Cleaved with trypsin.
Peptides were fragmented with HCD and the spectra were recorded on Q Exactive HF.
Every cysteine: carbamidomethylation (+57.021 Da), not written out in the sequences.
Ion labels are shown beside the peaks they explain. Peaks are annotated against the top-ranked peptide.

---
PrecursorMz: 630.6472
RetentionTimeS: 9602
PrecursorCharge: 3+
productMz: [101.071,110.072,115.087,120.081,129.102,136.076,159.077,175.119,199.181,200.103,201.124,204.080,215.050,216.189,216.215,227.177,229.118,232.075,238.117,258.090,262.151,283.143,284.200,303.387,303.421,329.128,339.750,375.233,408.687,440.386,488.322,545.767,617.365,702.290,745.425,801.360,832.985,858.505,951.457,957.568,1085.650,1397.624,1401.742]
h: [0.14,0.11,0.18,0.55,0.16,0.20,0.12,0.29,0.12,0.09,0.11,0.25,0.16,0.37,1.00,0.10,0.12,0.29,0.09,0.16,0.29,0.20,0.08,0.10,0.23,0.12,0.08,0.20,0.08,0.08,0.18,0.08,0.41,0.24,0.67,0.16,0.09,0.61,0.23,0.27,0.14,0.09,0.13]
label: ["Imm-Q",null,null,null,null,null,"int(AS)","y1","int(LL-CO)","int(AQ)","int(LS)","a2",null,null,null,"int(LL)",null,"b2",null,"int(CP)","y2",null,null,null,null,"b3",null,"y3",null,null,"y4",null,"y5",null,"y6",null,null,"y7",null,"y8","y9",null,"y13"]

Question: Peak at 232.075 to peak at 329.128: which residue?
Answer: The two peaks differ by 97.053; this matches proline (P), residue mass 97.053.

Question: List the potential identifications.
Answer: ACPCASSAQVLQELLSR
Reliability: very strong